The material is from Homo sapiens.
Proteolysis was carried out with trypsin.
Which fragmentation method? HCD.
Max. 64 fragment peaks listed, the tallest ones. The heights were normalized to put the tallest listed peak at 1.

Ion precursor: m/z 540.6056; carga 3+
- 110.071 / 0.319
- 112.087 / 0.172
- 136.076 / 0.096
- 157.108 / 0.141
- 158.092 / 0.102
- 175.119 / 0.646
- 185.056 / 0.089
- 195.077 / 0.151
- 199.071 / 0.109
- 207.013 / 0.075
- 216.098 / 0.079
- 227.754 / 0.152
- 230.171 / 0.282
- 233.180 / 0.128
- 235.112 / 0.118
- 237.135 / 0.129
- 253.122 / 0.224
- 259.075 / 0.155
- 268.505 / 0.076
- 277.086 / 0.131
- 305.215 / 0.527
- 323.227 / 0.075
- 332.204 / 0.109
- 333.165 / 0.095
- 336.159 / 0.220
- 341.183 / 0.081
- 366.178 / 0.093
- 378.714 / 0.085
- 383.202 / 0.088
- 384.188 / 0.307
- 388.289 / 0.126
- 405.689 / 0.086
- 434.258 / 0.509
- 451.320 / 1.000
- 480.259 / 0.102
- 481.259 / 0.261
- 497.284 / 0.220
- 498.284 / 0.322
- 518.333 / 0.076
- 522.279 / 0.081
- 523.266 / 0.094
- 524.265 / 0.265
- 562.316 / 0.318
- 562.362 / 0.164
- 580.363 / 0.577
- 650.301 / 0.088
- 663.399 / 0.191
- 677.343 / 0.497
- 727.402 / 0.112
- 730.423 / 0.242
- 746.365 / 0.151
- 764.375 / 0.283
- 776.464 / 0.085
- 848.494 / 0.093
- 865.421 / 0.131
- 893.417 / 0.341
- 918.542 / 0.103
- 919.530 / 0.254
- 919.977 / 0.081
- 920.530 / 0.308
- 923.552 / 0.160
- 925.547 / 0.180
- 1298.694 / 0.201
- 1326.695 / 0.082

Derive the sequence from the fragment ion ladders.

With a charge of 3+, the precursor at m/z 540.6056 amounts to 1618.795 Da as a neutral molecule.

y series, reading in from the C-terminus, initial value water plus a proton (19.018):
y1 451.320: +432.302 = K(+304.21)
y2 580.363: +129.043 = E
y3 727.402: +147.039 = M(+15.99)
How far from the last y ion to MH+? 892.40 = a stretch that the mass alone does not identify

Reading the b ions from the N-terminus, with a proton (1.007) as the start:
b1 434.258: +433.251 = E with the terminal +304.21
b2 562.316: +128.058 = Q
b3 677.343: +115.027 = D
b4 764.375: +87.032 = S
b5 893.417: +129.042 = E
What remains between the final b ion and the whole peptide (MH+, less water)? 708.37 = a stretch that the mass alone does not identify

The matching sequence is (+304.21)-EQDSEM(+15.99)EK(+304.21), which has a calculated mass of 1618.801 Da.

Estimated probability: 0.99
Assignments:
  451.320 y1
  580.363 y2
  305.215 cleaved tag
  434.258 b1
  677.343 b3
  893.417 b5
  562.316 b2
  764.375 b4
  663.399 y3-CH4SO
  746.365 b4-H2O
  865.421 a5
  727.402 y3